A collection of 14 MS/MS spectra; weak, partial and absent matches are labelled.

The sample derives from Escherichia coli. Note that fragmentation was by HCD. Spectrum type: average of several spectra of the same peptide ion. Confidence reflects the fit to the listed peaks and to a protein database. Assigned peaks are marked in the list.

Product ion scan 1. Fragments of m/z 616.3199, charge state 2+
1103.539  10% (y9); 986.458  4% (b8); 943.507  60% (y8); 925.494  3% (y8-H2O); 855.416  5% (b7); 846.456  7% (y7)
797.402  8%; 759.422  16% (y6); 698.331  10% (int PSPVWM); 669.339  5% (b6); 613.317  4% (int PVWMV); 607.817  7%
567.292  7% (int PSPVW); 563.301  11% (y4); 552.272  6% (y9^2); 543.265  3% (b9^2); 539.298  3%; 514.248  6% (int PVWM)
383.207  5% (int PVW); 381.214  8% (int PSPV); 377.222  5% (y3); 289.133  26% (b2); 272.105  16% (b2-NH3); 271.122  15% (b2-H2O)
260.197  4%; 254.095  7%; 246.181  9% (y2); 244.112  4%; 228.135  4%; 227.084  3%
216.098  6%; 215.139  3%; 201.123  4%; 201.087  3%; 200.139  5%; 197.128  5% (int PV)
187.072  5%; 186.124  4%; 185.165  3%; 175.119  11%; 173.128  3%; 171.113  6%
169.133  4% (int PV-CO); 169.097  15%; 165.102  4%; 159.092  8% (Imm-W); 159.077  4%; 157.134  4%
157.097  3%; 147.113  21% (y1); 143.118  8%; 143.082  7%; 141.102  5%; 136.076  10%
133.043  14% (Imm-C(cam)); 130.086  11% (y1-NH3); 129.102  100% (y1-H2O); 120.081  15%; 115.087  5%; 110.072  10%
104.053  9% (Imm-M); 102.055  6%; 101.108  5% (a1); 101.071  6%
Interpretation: KC[Carbamidomethyl]PSPVWMVK
Probability correct: 99%

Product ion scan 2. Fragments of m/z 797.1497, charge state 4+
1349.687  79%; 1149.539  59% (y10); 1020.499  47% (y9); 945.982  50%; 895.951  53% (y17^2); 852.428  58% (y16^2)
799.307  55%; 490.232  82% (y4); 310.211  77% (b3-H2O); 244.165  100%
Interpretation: ITLPGDDTPTDAVVSPSAVTVETAETKPMDK
Probability correct: 60%

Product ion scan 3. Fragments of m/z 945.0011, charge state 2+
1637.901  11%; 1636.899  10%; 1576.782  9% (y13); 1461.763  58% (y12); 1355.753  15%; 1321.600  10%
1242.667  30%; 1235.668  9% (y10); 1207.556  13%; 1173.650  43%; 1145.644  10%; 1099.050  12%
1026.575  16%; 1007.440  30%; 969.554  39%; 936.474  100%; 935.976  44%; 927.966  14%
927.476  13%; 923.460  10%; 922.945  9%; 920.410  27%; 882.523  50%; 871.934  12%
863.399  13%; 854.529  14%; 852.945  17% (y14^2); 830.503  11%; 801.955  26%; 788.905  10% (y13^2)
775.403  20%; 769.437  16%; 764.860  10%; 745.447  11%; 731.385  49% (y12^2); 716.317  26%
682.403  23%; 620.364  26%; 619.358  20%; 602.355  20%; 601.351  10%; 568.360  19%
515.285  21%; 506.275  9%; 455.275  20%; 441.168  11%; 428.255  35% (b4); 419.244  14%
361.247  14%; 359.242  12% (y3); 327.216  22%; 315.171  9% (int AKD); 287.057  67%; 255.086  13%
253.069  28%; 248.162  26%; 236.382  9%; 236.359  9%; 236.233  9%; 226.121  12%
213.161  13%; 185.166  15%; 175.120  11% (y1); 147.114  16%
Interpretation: IAKDPEFQNIMKDIAR
Probability correct: 90%

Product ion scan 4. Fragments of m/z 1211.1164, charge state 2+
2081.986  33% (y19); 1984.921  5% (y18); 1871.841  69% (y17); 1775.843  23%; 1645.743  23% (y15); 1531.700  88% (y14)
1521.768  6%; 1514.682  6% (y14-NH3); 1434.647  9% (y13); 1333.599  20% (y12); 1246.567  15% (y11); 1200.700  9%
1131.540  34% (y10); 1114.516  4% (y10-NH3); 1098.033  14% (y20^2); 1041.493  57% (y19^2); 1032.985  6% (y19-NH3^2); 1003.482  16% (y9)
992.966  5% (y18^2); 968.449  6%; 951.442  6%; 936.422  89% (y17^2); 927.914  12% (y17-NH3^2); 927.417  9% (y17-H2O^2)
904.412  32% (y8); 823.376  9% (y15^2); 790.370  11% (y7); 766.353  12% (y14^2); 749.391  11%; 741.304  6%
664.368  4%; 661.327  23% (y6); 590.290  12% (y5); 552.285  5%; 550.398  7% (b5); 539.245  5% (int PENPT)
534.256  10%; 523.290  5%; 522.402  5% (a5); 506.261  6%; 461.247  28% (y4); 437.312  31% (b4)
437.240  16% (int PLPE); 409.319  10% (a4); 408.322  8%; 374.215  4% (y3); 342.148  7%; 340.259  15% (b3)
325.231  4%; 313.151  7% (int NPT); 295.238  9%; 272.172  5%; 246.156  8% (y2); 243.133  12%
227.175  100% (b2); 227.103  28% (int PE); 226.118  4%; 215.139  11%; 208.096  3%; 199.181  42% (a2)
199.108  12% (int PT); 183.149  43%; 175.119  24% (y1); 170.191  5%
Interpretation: ILIPLPENPTSDQVNEAESQAR
Probability correct: 99%

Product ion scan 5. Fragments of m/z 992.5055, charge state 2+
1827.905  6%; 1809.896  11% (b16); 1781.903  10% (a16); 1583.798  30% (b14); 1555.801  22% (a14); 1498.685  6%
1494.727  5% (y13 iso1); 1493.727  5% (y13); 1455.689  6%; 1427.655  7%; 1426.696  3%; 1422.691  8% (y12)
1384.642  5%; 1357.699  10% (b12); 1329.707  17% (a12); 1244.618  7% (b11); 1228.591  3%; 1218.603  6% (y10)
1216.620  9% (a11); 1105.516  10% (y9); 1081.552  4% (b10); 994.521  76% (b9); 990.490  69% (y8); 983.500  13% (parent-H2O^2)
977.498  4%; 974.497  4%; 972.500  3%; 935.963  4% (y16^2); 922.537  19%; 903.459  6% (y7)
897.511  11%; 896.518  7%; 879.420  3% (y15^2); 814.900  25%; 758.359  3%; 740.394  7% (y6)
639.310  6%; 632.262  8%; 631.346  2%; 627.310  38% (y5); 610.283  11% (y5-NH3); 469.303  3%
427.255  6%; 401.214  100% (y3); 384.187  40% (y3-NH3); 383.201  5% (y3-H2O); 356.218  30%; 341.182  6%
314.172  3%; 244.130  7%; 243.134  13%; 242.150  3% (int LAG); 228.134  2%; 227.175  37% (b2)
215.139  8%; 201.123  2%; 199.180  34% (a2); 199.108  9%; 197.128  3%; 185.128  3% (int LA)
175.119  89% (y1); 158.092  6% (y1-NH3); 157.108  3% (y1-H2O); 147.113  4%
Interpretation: ILELAGFLDSYIPEPER + a sodium ion in place of a proton (+21.982 Da) (site open)
Probability correct: 99%

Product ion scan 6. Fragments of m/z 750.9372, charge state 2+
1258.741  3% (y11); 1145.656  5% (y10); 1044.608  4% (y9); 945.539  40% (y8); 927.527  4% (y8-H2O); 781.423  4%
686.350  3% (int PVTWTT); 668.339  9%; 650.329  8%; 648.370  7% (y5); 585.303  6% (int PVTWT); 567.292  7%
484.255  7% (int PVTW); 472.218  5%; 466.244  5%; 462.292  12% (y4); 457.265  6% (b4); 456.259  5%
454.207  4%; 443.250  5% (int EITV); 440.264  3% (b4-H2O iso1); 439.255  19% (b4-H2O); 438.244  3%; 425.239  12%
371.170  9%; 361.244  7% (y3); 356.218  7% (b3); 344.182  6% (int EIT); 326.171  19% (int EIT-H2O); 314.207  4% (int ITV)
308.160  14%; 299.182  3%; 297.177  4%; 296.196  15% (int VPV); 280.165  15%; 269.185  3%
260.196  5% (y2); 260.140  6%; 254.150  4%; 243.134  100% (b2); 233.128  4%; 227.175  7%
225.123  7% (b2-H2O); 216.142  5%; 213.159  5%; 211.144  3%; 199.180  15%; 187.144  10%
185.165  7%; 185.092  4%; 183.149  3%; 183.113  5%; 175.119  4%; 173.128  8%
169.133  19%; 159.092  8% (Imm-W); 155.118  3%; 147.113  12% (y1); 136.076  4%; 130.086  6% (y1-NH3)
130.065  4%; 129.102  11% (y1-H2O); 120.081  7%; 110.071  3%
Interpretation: IEITVPVTWTTIK
Probability correct: 99%

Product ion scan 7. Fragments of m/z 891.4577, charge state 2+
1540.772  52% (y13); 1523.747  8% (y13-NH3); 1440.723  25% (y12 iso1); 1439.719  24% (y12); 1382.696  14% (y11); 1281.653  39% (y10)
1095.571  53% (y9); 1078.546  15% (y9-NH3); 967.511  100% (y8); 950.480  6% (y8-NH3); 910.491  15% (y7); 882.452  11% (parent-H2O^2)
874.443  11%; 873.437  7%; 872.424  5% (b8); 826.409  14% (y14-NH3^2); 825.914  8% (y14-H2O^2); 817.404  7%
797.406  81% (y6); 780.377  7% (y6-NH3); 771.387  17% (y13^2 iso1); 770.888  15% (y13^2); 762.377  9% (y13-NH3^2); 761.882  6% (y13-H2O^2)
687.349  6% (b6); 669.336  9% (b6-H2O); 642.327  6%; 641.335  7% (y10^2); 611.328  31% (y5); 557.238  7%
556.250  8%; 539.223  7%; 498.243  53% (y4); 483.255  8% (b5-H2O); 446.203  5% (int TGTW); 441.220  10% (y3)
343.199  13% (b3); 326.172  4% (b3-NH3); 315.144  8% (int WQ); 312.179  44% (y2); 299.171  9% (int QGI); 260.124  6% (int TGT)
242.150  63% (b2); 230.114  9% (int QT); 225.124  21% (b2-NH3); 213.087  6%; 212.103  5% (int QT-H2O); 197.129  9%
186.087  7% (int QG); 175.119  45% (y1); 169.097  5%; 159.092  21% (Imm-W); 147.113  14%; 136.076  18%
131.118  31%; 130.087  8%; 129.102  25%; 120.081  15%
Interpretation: IQTGTWQGIWLGEHR
Probability correct: 99%

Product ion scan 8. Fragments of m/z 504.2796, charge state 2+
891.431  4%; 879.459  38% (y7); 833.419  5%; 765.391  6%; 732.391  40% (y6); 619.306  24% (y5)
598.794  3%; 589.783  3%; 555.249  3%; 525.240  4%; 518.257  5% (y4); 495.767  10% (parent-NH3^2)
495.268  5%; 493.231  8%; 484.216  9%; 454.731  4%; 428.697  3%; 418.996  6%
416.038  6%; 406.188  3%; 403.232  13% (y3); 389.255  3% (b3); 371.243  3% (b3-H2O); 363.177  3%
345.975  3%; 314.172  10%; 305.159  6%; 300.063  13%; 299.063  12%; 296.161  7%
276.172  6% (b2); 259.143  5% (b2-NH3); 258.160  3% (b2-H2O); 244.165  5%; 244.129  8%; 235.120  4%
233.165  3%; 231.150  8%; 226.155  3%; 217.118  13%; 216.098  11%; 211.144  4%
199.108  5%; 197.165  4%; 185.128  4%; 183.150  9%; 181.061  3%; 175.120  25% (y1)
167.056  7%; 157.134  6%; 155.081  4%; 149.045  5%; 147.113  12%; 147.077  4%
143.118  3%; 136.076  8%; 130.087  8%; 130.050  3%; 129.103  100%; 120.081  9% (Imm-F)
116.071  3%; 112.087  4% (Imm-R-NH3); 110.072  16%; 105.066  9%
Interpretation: KFITDVER
Probability correct: 99%

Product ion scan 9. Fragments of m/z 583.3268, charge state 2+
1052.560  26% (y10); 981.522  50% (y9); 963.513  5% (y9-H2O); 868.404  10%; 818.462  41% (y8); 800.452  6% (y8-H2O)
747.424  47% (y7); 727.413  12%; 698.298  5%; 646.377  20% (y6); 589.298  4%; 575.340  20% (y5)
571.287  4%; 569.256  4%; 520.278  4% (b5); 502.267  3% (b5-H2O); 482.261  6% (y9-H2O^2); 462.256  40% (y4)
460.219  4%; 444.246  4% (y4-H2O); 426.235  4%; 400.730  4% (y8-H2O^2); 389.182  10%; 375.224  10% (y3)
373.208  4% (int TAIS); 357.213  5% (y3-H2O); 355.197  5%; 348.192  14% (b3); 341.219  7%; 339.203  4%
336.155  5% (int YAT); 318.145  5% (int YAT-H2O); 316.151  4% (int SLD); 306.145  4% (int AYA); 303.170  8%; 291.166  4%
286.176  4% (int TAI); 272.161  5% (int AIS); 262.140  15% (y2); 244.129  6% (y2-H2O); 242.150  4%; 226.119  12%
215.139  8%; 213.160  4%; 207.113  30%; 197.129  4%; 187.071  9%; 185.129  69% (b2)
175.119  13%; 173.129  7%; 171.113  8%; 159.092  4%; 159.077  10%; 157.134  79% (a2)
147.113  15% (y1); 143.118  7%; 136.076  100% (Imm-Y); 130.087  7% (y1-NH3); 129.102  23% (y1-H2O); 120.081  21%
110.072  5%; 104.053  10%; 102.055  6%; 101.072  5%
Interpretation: IAYATAISLDK
Probability correct: 99%

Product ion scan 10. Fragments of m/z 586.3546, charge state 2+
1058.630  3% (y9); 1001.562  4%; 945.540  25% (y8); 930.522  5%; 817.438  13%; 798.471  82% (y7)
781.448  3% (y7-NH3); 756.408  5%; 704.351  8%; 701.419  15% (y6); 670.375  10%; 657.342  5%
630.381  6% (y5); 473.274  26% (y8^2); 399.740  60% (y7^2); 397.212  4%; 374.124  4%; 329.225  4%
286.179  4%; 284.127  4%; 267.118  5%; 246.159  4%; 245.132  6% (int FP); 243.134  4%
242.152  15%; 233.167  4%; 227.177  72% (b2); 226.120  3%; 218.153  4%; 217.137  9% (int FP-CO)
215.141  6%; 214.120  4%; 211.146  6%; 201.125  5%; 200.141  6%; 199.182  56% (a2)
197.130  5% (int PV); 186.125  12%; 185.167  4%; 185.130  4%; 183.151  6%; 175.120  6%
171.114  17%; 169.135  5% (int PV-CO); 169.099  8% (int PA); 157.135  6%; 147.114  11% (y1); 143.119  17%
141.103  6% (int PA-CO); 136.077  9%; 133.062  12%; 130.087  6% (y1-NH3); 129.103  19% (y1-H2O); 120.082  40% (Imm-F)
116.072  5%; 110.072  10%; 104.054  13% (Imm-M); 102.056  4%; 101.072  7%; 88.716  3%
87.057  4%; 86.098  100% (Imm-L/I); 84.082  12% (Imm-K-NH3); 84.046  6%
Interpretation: ILFPAMRPVK
Probability correct: 99%

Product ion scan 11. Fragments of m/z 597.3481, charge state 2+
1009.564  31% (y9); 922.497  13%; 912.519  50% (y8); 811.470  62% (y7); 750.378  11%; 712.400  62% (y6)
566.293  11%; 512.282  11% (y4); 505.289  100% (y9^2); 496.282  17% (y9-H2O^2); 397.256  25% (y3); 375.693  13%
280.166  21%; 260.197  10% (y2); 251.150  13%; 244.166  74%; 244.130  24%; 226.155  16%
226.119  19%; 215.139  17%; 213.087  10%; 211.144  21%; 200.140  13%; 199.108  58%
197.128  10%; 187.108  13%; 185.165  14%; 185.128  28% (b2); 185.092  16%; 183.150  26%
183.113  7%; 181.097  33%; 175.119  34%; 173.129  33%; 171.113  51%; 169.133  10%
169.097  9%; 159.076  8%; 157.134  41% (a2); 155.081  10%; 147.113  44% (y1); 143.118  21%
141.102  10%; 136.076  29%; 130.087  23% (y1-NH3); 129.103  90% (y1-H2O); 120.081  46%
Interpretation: IAPTVSIDHLK
Probability correct: 99%

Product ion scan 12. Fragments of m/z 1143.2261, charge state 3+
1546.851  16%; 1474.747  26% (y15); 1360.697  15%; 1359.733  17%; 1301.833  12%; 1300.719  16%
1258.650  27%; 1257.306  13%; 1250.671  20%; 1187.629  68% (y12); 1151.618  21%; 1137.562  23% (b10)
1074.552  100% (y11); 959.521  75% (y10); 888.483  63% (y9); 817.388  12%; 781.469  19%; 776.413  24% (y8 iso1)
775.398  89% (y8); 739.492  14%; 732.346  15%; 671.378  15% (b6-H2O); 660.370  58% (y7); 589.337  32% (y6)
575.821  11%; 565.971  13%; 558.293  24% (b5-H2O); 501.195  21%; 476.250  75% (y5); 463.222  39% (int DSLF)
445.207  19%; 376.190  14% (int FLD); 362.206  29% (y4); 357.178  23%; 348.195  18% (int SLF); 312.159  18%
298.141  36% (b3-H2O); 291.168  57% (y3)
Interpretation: IDSLFLDEGFGTLDSETLDTALDALDALNASGK
Probability correct: 90%

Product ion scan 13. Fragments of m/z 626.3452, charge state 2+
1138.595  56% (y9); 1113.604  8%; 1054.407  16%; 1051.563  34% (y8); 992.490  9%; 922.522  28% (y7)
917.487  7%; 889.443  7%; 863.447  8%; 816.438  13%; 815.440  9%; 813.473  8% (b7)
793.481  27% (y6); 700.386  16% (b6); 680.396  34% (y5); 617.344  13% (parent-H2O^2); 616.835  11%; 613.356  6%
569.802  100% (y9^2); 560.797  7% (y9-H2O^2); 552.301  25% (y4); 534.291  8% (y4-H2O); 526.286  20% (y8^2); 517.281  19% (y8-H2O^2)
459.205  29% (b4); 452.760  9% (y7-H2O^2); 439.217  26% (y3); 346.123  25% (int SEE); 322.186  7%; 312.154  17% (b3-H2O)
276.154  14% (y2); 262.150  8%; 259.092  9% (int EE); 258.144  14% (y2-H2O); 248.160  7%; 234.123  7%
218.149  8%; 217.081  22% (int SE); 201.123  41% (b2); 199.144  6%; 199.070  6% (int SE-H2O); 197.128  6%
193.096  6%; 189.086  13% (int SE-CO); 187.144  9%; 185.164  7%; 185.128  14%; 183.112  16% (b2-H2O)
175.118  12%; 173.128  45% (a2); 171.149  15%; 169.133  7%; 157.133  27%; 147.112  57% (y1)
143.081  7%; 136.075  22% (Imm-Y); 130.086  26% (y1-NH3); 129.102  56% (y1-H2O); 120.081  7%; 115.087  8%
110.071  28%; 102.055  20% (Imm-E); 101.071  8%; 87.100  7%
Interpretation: ISEEIKIYEK
Probability correct: 99%

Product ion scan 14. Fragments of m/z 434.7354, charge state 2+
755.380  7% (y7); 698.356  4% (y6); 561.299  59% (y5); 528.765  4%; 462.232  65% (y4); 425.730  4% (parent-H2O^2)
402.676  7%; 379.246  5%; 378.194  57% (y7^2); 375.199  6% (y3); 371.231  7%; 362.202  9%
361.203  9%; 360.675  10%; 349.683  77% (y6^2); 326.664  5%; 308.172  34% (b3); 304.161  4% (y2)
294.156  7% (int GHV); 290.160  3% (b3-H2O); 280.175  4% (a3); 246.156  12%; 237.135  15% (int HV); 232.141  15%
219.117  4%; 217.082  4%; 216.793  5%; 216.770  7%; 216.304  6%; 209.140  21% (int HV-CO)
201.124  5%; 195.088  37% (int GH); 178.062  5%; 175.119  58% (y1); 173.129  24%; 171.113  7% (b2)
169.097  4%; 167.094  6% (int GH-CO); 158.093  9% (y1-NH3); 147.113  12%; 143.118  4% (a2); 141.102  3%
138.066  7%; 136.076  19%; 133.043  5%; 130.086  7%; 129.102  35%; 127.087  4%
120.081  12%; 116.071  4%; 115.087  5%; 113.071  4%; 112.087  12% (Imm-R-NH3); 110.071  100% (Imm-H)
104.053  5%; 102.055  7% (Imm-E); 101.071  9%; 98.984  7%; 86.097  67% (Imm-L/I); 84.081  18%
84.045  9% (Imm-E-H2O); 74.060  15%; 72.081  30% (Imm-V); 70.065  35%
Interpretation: IGHVSAER
Probability correct: 99%